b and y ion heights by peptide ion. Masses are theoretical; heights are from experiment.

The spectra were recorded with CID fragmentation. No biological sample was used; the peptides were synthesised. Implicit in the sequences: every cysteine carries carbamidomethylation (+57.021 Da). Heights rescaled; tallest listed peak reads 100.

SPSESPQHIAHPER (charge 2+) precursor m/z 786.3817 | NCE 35
272.124 [1] (b3); 304.162 [3] (y2); 401.214 [75] (y3);
425.688 [1] (b8 2+); 430.230 [3] (y7 2+); 488.199 [9] (b5);
494.260 [3] (y8 2+); 538.273 [49] (y4); 542.786 [19] (y9 2+);
586.302 [48] (y10 2+); 609.310 [71] (y5); 634.805 [3] (b12 2+);
650.823 [19] (y11 2+); 694.339 [86] (y12 2+); 699.326 [3] (b13 2+);
713.310 [6] (b7); 722.394 [31] (y6); 742.866 [19] (y13 2+);
850.369 [14] (b8); 859.453 [25] (y7); 963.453 [43] (b9);
987.512 [12] (y8); 1034.490 [42] (b10); 1084.565 [74] (y9);
1171.597 [100] (y10); 1268.602 [1] (b12); 1300.639 [7] (y11);
1387.671 [6] (y12); 1397.644 [12] (b13)

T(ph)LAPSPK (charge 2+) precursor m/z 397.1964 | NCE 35
147.113 [2] (y1); 214.629 [1] (y4 2+); 244.166 [4] (y2);
295.105 [23] (b2); 306.689 [12] (y6 2+); 331.198 [4] (y3);
366.142 [65] (b3); 428.250 [100] (y4); 463.195 [3] (b4);
499.287 [72] (y5); 550.227 [10] (b5); 612.372 [27] (y6);
647.280 [1] (b6)

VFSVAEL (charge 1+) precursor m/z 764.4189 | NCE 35
247.144 [3] (b2); 261.145 [2] (y2); 332.182 [3] (y3);
334.176 [7] (b3); 431.250 [8] (y4); 433.245 [11] (b4);
504.282 [32] (b5); 518.282 [12] (y5); 633.324 [100] (b6);
665.350 [2] (y6)

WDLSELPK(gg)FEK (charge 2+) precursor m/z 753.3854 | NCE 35
276.155 [2] (y2); 302.114 [18] (b2); 381.711 [1] (y5 2+);
415.198 [11] (b3); 423.224 [9] (y3); 502.230 [3] (b4);
502.774 [1] (y7 2+); 546.290 [3] (y8 2+); 602.832 [25] (y9 2+);
615.811 [1] (b9 2+); 631.272 [11] (b5); 660.346 [4] (y10 2+);
665.362 [5] (y4); 744.356 [21] (b6); 762.414 [100] (y5);
841.409 [1] (b7); 875.499 [48] (y6); 1004.541 [27] (y7);
1083.547 [5] (b8); 1091.573 [43] (y8); 1204.657 [18] (y9);
1230.615 [3] (b9); 1319.684 [3] (y10); 1359.658 [4] (b10)

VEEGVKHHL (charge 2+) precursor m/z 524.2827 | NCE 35
229.118 [38] (b2); 267.661 [1] (y4 2+); 269.161 [42] (y2);
321.676 [1] (b6 2+); 345.706 [11] (y6 2+); 358.161 [10] (b3);
406.220 [32] (y3); 410.227 [100] (y7 2+); 415.182 [11] (b4);
458.735 [100] (b8 2+); 474.749 [33] (y8 2+); 514.251 [51] (b5);
534.315 [20] (y4); 633.383 [6] (y5); 642.346 [6] (b6);
690.405 [35] (y6); 779.405 [6] (b7); 819.447 [40] (y7);
916.464 [2] (b8); 948.490 [4] (y8)

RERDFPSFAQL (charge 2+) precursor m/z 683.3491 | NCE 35
260.160 [2] (y2); 286.151 [17] (b2); 401.204 [2] (b6 2+);
442.252 [11] (b3); 444.720 [3] (b7 2+); 478.266 [1] (y4);
518.254 [8] (b8 2+); 553.773 [13] (b9 2+); 557.279 [71] (b4);
565.298 [2] (y5); 605.299 [4] (y10 2+); 617.802 [29] (b10 2+);
662.351 [15] (y6); 704.347 [6] (b5); 809.419 [100] (y7);
924.446 [1] (y8); 1080.547 [5] (y9); 1209.590 [2] (y10)

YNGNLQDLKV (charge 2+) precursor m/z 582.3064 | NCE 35
246.181 [51] (y2); 278.114 [38] (b2); 335.135 [5] (b3);
358.221 [4] (y6 2+); 359.265 [45] (y3); 443.753 [3] (y8 2+);
449.178 [13] (b4); 474.292 [49] (y4); 500.775 [12] (y9 2+);
523.767 [58] (b9 2+); 562.262 [12] (b5); 602.351 [33] (y5);
690.321 [20] (b6); 715.435 [22] (y6); 805.348 [39] (b7);
829.478 [12] (y7); 886.499 [100] (y8); 918.432 [39] (b8);
1000.542 [9] (y9); 1046.526 [9] (b9)

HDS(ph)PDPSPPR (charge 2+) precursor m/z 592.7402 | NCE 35
253.093 [11] (b2); 369.224 [10] (y3); 420.091 [9] (b3);
553.309 [100] (y5); 632.171 [67] (b5); 668.336 [1] (y6);
765.389 [27] (y7); 816.256 [4] (b7); 932.387 [5] (y8);
1047.414 [2] (y9)

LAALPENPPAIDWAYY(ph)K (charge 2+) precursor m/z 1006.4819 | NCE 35
369.250 [2] (b4); 390.142 [3] (y2); 466.302 [1] (b5);
553.206 [4] (y3); 595.345 [2] (b6); 624.243 [3] (y4);
652.292 [3] (y10 2+); 709.388 [11] (b7); 773.834 [1] (y12 2+);
806.441 [2] (b8); 810.322 [9] (y5); 822.361 [100] (y13 2+);
878.903 [23] (y14 2+); 914.421 [3] (y15 2+); 925.349 [8] (y6);
949.940 [2] (y16 2+); 974.531 [5] (b10); 1038.433 [4] (y7);
1087.615 [2] (b11); 1109.470 [3] (y8); 1202.642 [4] (b12);
1206.523 [10] (y9); 1303.576 [65] (y10); 1388.721 [2] (b13);
1417.619 [8] (y11); 1459.758 [2] (b14); 1546.661 [1] (y12);
1622.821 [2] (b15); 1643.714 [28] (y13)

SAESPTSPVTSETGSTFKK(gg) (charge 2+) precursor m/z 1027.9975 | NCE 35
375.151 [3] (b4); 389.251 [8] (y2); 536.319 [8] (y3);
573.251 [4] (b6); 637.367 [9] (y4); 660.284 [9] (b7);
698.359 [7] (y12 2+); 724.399 [9] (y5); 741.875 [6] (y13 2+);
757.336 [1] (b8); 781.420 [18] (y6); 792.399 [2] (y14 2+);
840.926 [100] (y15 2+); 856.405 [9] (b9); 882.468 [25] (y7);
884.442 [61] (y16 2+); 948.963 [13] (y17 2+); 957.452 [6] (b10);
984.481 [3] (y18 2+); 1011.511 [13] (y8); 1044.484 [2] (b11);
1098.543 [25] (y9); 1173.527 [4] (b12); 1199.590 [39] (y10);
1274.575 [4] (b13); 1298.659 [4] (y11); 1331.596 [2] (b14);
1395.711 [85] (y12); 1418.628 [3] (b15); 1482.743 [22] (y13);
1519.676 [2] (b16); 1583.791 [4] (y14); 1666.744 [3] (b17);
1680.844 [16] (y15); 1767.876 [2] (y16); 1794.839 [7] (b18)